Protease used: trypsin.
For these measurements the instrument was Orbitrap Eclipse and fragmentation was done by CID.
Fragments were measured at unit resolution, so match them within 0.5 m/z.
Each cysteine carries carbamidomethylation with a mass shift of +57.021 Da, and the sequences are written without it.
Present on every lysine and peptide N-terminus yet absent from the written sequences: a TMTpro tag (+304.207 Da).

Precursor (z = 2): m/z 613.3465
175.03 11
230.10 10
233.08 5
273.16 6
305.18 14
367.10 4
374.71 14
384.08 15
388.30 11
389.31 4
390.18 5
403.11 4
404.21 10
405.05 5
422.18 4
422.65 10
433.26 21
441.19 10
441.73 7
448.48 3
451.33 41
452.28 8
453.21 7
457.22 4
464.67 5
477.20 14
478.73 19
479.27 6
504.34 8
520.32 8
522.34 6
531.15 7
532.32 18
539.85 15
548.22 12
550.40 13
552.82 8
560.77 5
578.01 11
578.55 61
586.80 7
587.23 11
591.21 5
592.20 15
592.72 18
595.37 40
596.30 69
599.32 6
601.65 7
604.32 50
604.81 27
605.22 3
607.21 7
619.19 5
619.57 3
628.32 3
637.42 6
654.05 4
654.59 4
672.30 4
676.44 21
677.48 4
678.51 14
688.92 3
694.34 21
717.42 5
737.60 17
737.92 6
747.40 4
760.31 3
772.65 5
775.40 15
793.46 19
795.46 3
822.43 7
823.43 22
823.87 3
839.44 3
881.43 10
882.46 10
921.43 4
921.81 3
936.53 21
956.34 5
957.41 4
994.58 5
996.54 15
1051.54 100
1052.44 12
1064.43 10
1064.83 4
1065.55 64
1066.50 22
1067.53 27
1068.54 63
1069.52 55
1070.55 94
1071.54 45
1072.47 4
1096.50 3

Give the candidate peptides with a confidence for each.
  QVSGFIDR (confidence 99%)

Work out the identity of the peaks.
y1 at 175.03, y2-NH3 at 273.16, b1 at 433.26, a2 at 504.34, b2 at 532.32, y4 at 550.40, parent-H2O++ at 604.32, y5 at 607.21, b4 at 676.44, b4 M+1 at 677.48, y6 at 694.34, y7-H2O at 775.40, y7 at 793.46, a5 at 795.46, b5 at 823.43, b6 at 936.53, b7 at 1051.54, b7 M+1 at 1052.44